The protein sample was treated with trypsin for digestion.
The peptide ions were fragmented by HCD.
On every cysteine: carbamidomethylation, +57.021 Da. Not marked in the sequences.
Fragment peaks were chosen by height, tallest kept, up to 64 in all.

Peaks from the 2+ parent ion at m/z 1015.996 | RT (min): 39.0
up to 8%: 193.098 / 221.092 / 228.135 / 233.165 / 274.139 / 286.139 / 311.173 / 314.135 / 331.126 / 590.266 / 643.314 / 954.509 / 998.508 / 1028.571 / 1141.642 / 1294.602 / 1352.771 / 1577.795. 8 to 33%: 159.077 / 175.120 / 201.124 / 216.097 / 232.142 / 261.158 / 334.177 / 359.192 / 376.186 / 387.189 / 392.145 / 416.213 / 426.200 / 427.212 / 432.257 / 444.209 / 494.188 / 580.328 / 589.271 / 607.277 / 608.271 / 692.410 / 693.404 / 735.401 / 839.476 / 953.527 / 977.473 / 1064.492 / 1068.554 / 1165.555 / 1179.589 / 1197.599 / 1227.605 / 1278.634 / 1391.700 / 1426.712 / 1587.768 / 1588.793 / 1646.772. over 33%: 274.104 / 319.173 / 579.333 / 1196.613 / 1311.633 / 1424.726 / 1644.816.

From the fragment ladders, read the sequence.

The precursor's neutral mass is 2029.977 Da, given m/z 1015.996 and charge 2+.

y series read C-terminus first; origin at water plus a proton (19.018):
y1 175.120: +156.102 = R
y2 232.142: +57.022 = G
y3 319.173: +87.031 = S
y4 432.257: +113.084 = L/I
y5 579.333: +147.076 = F
y6 692.410: +113.077 = L/I
y7 839.476: +147.066 = F
y8 953.527: +114.051 = N
y9 1068.554: +115.027 = D
y10 1196.613: +128.059 = Q
y11 1311.633: +115.020 = D
y12 1424.726: +113.093 = L/I
y14 1644.816: +220.090 = tentatively G + Y, order unknown
Last y ion to whole peptide (MH+): 386.17 = an unassigned stretch

Here is the b series, read from the N-terminus and starting from a proton (1.007):
b2 159.077: +158.070 = tentatively A + S, or G + T, order unknown
b3 274.104: +115.027 = D
b4 387.189: +113.085 = L/I
b5 444.209: +57.020 = G
b6 607.277: +163.068 = Y

Result: [gap 158.070]DLGYLDQDNFLFLSGR, incomplete where a mass is shown. Mass does not tell L from I, so L stands for either.

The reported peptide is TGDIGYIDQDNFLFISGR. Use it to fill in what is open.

158.070 Da is TG, whose residues add up to 158.069.
Its calculated mass is 2029.975 Da, and the precursor gives 2029.977.

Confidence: 0.99
Fragment ions:
  175.120 y1
  232.142 y2
  319.173 y3
  432.257 y4
  579.333 y5
  692.410 y6
  839.476 y7
  953.527 y8
  1068.554 y9
  1196.613 y10
  1311.633 y11
  1424.726 y12
  1587.768 y13
  1644.816 y14
  159.077 b2
  274.104 b3
  387.189 b4
  444.209 b5
  607.277 b6
  1179.589 y10-NH3
  1294.602 y11-NH3
  426.200 b5-H2O
  589.271 b6-H2O
  359.192 a4
  416.213 a5
  193.098 internal GY-CO
  201.124 internal IS
  221.092 internal GY
  286.139 internal GDI
  334.177 internal IGY